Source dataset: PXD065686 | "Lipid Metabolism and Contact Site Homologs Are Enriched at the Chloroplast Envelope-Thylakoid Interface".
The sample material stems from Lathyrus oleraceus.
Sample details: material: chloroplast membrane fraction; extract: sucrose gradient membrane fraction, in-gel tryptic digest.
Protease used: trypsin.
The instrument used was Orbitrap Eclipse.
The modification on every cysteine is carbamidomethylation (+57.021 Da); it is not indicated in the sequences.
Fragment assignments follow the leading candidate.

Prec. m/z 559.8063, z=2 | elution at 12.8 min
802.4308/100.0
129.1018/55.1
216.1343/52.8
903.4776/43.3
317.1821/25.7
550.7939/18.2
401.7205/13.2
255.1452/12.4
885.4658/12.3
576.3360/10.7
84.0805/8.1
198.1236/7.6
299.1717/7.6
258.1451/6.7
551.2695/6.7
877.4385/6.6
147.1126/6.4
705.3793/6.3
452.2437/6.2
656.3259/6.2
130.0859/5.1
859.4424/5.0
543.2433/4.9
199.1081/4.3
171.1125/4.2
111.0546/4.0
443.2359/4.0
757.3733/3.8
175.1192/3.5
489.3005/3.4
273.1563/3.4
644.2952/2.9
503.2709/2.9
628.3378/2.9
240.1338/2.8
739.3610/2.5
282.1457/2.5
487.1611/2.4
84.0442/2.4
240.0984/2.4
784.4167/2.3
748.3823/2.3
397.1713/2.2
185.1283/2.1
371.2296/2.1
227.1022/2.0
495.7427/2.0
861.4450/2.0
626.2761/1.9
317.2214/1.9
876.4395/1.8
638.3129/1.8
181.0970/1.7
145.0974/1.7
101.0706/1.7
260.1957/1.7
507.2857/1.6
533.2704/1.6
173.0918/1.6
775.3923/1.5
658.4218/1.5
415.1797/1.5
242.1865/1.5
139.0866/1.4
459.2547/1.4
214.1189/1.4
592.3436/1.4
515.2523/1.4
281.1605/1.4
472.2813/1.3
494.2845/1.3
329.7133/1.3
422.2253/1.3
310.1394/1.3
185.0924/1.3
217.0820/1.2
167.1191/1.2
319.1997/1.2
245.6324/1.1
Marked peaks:
802.4308: y7
129.1018: y1-H2O
216.1343: b2
903.4776: y8
317.1821: b3
401.7205: y7^2
885.4658: y8-H2O
576.3360: y5
84.0805: imm(K-NH3)
198.1236: b2-H2O
299.1717: b3-H2O
147.1126: y1
705.3793: y6
452.2437: y8^2
656.3259: internal-PESTQL
130.0859: y1-NH3
543.2433: internal-PESTQ
199.1081: b2-NH3
443.2359: y8-H2O^2
489.3005: y4
84.0442: imm(E-H2O)
784.4167: y7-H2O
371.2296: y3-NH3
227.1022: internal-PE
101.0706: imm(Q)
260.1957: y2
507.2857: y9-H2O^2
415.1797: internal-TPES
242.1865: y2-H2O
472.2813: y4-NH3
217.0820: internal-ES
Sequence: SKTPESTQLK - 0.99
Molecular formula: C47H83N13O18 | Mass error: +0.1 ppm | Intensity explained: 74% | Bond coverage: 7 of 9 | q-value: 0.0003 | Source protein: DUF7895 domain-containing protein (KIW84_074641, A0A9D4VS05) | Species: Pisum sativum